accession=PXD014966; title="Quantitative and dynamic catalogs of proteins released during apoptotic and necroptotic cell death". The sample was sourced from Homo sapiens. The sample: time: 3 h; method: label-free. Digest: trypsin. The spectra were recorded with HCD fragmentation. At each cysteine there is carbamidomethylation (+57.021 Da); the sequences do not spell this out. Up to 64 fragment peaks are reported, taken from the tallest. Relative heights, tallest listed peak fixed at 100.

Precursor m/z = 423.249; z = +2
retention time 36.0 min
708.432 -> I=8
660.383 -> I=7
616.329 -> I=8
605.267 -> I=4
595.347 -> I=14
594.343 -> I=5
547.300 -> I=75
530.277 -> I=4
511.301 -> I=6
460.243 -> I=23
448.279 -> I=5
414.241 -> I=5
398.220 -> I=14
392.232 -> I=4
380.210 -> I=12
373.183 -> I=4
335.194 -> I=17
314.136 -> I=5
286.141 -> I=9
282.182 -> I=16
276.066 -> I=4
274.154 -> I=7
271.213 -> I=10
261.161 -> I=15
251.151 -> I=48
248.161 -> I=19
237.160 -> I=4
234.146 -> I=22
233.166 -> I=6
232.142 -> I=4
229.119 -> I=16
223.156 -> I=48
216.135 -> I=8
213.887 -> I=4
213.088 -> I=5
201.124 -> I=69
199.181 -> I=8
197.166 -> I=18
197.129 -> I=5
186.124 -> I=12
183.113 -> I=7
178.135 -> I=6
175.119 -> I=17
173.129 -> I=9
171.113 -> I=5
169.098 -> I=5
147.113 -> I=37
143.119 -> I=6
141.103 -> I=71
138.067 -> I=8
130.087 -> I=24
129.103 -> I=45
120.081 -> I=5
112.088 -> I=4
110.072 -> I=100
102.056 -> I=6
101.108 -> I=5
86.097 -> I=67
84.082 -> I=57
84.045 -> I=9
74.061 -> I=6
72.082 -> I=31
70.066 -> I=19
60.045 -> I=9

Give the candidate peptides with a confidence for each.
HLFLTSK
Confidence in the match: confident

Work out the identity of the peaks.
{"S immonium": 60.045, "T immonium": 74.061, "K-NH3 immonium": 84.082, "L/I immonium": 86.097, "K immonium": 101.108, "H immonium": 110.072, "F immonium": 120.081, "y1-H2O": 129.103, "y1-NH3": 130.087, "y1": 147.113, "y2-H2O": 216.135, "a2": 223.156, "y2": 234.146, "b2": 251.151, "y3": 335.194, "b3-H2O": 380.210, "b3": 398.220, "prec-H2O++": 414.241, "y4": 448.279, "b4": 511.301, "b5-H2O": 594.343, "y5": 595.347, "y6": 708.432}

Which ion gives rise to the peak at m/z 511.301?
Identity of m/z 511.301: b4 - the first 4 residues (HLFL), charge 1+.

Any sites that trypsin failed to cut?
No site was missed.

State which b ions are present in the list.
b2, b3 and b4.